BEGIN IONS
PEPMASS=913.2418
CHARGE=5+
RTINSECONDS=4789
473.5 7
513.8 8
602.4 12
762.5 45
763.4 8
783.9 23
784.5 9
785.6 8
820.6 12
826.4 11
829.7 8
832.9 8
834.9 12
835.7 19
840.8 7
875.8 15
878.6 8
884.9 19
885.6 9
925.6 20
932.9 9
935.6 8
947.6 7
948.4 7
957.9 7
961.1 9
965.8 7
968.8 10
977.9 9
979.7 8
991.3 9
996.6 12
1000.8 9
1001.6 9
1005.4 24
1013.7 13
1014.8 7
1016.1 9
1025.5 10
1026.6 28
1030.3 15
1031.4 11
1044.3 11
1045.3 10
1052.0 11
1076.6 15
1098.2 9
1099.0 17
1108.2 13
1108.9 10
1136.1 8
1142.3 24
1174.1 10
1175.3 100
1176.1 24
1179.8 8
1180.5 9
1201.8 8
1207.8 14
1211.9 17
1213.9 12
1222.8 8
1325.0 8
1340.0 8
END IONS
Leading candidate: FISVVPSNFIGHLSGLVFNGQPYMDQC[+57.0215]KDGDITYC[+57.0215]ELNAR
Certainty: 90%
Precursor error: +4.8 ppm; Backbone bonds with an ion: 11 of 39; Neutral mass: 4561.173 Da
Marked peaks:
mz,ion
473.5,y4
602.4,y5
762.5,y6
925.6,y7
1026.6,y8
513.8,y8++
979.7,y16++
1175.3,y19++
1325.0,y22++
965.8,y24+++
1340.0,y35+++
884.9,b17++
1179.8,b32+++
763.4,y6 isotope

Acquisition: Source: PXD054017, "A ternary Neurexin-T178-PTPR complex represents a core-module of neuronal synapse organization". Species in the dataset: Mus musculus and Rattus norvegicus. Conditions of this sample: material: brain membrane fraction; treatment: affinity purification with anti-NRX1-3; method: Orbitrap Elite, CID top10. Proteins were digested with trypsin. The technique used to fragment the peptides was CID. Low-resolution MS/MS; allow 0.5 m/z on fragment masses.